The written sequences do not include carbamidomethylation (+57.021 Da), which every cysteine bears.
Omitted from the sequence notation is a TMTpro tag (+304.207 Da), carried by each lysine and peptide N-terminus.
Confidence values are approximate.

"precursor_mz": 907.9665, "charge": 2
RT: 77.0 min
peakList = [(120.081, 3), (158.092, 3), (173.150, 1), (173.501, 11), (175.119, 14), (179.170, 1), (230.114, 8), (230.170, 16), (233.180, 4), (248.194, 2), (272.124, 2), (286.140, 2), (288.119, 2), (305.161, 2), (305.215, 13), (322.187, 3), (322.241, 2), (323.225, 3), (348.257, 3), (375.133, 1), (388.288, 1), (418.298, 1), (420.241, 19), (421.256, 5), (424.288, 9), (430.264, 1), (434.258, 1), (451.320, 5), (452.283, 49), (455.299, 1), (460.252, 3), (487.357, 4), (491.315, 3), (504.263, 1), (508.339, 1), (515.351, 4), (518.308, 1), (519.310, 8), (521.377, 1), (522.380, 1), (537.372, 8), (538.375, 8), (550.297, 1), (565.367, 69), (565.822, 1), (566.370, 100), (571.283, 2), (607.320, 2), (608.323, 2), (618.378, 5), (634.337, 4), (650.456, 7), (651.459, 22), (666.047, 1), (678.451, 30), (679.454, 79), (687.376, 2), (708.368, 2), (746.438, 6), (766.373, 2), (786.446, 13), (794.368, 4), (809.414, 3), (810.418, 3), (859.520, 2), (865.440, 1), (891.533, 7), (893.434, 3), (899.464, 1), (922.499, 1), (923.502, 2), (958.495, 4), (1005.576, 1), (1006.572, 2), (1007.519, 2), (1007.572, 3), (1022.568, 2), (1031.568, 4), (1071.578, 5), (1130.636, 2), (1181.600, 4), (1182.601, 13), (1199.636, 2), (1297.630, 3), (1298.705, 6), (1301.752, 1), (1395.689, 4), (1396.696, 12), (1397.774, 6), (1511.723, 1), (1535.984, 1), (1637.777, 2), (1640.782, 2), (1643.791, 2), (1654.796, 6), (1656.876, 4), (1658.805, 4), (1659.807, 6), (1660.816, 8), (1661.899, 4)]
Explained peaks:
y1: 175.119
y2: 322.187
y3: 421.256
y4: 550.297
y5: 607.320
y6: 708.368
y7: 809.414
y8: 922.499
y10: 1181.600
y12: 1395.689
b1: 420.241
b2: 519.310
b3: 634.337
b4: 794.368
b5: 893.434
y1-NH3: 158.092
y2-NH3: 305.161
a2: 491.315
a4: 766.373
a5: 865.440
imm. F: 120.081
cleaved tag: 305.215
Putative peptide: DVDCVLTTGEVFR (prob. 90%)
Calculated monoisotopic mass: 1813.9205 Da | Mass error: -1.1 ppm | Matched intensity: 14% | Bonds covered: 12 of 12 | Source protein: Cytosolic iron-sulfur assembly component 3 (Ciao3, Q5BK18) | Taxon: Rattus norvegicus | Neutral mass: 1813.918 Da

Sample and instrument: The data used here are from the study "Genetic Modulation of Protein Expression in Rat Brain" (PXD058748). The biological material was derived from Rattus norvegicus. Conditions of this sample: material: whole brain. Peptides were produced with trypsin as the protease. Note that the data were acquired on Orbitrap Fusion with HCD fragmentation.